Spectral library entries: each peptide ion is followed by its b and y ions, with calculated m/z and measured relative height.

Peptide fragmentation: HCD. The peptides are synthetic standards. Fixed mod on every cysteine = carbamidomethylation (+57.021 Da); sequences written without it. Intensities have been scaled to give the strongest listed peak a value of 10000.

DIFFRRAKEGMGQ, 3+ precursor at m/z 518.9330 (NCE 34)
147.076=6299 y1
204.098=2500 y2
229.118=800 b2
376.187=200 b3
418.232=200 b6++
517.798=600 b8++
582.320=900 b9++
590.306=200 y10++
610.830=2400 b10++
663.840=1100 y11++
676.351=4099 b11++
679.356=100 b5
704.861=10000 b12++
906.494=100 b7

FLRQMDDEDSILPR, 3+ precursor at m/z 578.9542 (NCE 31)
175.119=2200 y1
193.132=100 y3++
261.160=1000 b2
272.172=6401 y2
385.256=10000 y3
396.197=900 b6++
415.224=1300 y7++
417.261=1100 b3
453.711=2200 b7++
498.340=6201 y4
518.232=800 b8++
545.319=1200 b4
575.745=1400 b9++
585.372=8599 y5
619.261=600 b10++
676.360=1801 b5
700.399=7300 y6
737.851=2600 y12++
791.387=2700 b6
794.393=1000 y13++
829.441=1899 y7
906.414=4299 b7
944.468=1100 y8
1035.456=1700 b8
1059.495=400 y9
1150.483=1500 b9
1237.515=1100 b10
1350.599=200 b11

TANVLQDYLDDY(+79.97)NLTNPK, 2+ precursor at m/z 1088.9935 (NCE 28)
173.092=900 b2
244.166=7100 y2
287.135=10000 b3
358.208=7402 y3
386.203=8799 b4
459.256=3000 y4
499.287=3501 b5
572.340=900 y5
627.346=1300 b6
686.383=1300 y6
905.436=1300 b8
929.413=1300 y7
1018.520=900 b9
1044.440=2700 y8
1159.467=6802 y9
1272.551=5801 y10
1435.614=4600 y11
1550.641=5400 y12
1791.784=3000 y14